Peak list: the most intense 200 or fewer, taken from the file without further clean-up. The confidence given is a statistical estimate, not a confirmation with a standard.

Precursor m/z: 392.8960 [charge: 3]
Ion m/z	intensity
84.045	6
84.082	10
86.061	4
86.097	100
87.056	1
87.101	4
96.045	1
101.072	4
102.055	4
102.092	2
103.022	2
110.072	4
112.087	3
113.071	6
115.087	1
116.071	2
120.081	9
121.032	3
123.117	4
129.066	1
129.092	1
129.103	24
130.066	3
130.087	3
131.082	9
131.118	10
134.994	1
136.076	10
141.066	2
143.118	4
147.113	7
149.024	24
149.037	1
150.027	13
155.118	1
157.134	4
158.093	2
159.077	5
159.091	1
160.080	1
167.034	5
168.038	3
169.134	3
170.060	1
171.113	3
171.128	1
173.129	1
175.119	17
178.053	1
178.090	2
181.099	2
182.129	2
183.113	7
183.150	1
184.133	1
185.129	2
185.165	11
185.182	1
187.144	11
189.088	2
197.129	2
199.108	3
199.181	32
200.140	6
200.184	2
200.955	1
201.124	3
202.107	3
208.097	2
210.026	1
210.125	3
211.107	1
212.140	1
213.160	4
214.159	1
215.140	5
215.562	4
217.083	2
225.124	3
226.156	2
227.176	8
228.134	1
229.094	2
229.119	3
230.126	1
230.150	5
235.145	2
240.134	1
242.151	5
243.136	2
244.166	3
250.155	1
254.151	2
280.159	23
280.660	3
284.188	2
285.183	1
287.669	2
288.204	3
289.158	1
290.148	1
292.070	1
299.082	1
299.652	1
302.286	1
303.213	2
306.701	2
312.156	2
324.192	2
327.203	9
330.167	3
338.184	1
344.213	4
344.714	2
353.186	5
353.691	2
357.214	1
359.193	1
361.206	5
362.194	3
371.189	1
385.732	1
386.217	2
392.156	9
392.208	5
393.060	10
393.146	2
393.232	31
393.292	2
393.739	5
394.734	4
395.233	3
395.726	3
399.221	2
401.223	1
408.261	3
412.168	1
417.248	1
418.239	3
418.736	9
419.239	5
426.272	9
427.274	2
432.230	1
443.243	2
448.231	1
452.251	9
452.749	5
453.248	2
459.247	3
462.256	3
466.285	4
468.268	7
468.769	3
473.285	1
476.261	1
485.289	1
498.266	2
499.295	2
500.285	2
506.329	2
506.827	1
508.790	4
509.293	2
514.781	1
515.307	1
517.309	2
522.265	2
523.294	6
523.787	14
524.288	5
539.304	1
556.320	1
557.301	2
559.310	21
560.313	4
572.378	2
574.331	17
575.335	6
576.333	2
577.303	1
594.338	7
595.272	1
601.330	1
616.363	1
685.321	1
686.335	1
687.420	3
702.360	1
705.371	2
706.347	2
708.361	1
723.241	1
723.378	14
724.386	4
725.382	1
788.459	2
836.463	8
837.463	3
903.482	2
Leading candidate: LQVLEQYRK - 0.99
Calculated monoisotopic mass: 1175.6663 Da
Precursor error: -0.1 ppm
Explained intensity: 32%
Cleavages seen: 6 of 8
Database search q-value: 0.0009
Taxon: Ectocarpus siliculosus
Observed mass: 1175.666 Da
Residues the ladder does not order: L1-Q2, Q6-Y7
Fragment annotation: 84.045 Imm-E-H2O | 84.082 Imm-K-NH3 | 86.097 Imm-L/I | 87.101 Imm-L/I iso1 | 101.072 Imm-Q | 102.055 Imm-E | 112.087 Imm-R-NH3 | 129.103 y_1-H2O | 130.087 y_1-NH3 | 136.076 Imm-Y | 147.113 y_1 | 225.124 b_2-NH3 | 242.151 b_2 | 289.158 y_4-NH3++ | 303.213 y_2 | 324.192 b_3-NH3 | 353.186 y_5-H2O++ | 353.691 y_5-H2O++ iso1 | 362.194 y_5++ | 418.736 y_6++ | 419.239 y_6++ iso1 | 448.231 int QYR | 468.268 y_7++ | 468.769 y_7++ iso1 | 523.294 y_8-H2O++ | 523.787 y_8-NH3++ | 524.288 y_8-NH3++ iso1 | 594.338 y_4 | 705.371 y_5-H2O | 706.347 y_5-NH3 | 723.378 y_5 | 724.386 y_5 iso1 | 836.463 y_6 | 837.463 y_6 iso1
Likely interfering peptide: GTLDTIGVKDR (3+), giving 159.077 b_2 | 175.119 y_1 | 290.148 y_2 | 418.239 y_3 | 517.309 y_4 | 574.331 y_5 | 687.420 y_6

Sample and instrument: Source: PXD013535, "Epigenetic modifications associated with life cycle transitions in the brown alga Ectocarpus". Species sampled: Ectocarpus siliculosus. Experimental condition: strain: Ec32; material: histones from isolated nuclei; extract: acid-extracted histones, SDS-PAGE gel band, protease digest. Peptides were generated by digestion with trypsin. Instrument and fragmentation method: Q Exactive HF-X, HCD.